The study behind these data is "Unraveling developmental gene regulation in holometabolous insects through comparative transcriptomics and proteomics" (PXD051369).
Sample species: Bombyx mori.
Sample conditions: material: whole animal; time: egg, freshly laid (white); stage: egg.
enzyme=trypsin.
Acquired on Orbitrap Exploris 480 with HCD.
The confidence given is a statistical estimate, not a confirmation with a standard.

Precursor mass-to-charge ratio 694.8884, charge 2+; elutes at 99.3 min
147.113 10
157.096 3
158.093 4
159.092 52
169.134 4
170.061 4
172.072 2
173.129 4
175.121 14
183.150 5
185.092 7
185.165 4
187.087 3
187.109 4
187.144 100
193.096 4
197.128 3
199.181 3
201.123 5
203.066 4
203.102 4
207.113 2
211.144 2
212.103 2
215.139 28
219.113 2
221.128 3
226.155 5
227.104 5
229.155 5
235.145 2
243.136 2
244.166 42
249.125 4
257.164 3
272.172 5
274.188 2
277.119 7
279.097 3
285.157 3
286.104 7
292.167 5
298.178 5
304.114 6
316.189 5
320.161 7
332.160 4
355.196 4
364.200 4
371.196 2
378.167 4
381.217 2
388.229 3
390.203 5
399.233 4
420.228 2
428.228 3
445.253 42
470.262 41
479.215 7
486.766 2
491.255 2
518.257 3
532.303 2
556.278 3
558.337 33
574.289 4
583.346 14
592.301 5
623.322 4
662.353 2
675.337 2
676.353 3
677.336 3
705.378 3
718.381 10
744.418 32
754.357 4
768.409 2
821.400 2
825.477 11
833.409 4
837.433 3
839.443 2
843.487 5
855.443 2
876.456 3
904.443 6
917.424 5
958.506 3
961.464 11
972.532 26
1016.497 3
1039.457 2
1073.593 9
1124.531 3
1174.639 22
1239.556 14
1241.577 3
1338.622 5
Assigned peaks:
- y1, 147.113
- internal LP-CO, 183.150
- internal TT-H2O, 185.092
- a2, 187.144
- b2-H2O, 197.128
- internal TT, 203.102
- internal LP, 211.144
- b2, 215.139
- internal TF-CO, 221.128
- y2-H2O, 226.155
- internal PE, 227.104
- internal EI, 243.136
- y2, 244.166
- internal TF, 249.125
- internal FE, 277.119
- b3-H2O, 298.178
- b3, 316.189
- y3-H2O, 355.196
- internal TFE, 378.167
- internal FEI, 390.203
- y4, 470.262
- internal TTFE, 479.215
- internal TFEI, 491.255
- y5, 583.346
- b6-H2O, 675.337
- y7, 825.477
- y9, 1073.593
- y10, 1174.639
First choice: TITTFEILPEPK
Conf.: 99%
Other contenders: n/a
Mods: none
Elemental formula: C65H105N13O20
Matched intensity: 44%